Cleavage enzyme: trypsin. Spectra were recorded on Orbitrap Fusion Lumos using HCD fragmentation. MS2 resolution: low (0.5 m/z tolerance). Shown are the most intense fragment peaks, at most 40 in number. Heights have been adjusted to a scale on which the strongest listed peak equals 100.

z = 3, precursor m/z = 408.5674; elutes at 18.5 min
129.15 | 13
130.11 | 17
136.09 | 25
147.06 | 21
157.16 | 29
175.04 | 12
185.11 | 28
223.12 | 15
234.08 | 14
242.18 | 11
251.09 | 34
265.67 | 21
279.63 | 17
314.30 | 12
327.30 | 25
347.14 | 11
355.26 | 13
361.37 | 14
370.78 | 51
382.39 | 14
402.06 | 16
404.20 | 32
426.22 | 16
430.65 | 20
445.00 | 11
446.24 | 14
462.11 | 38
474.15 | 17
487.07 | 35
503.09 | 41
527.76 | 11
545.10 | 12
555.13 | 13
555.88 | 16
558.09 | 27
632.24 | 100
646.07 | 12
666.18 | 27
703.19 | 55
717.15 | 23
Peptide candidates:
1) LHIGHYVGSLK, probability 0.99
Monoisotopic mass: 1222.6822 Da
Explained intensity: 39%
Bonds covered: 7 of 10
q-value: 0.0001
Order taken from the database: I3-H5, S9-L10
Annotation:
m/z 136.09: Imm-Y
m/z 147.06: y1
m/z 223.12: a2
m/z 251.09: b2
m/z 279.63: b5++
m/z 347.14: y3
m/z 361.37: b6++
m/z 370.78: y10+++
m/z 404.20: y4
m/z 487.07: y9++
m/z 503.09: y5
m/z 555.88: y10++
m/z 558.09: b5
m/z 666.18: y6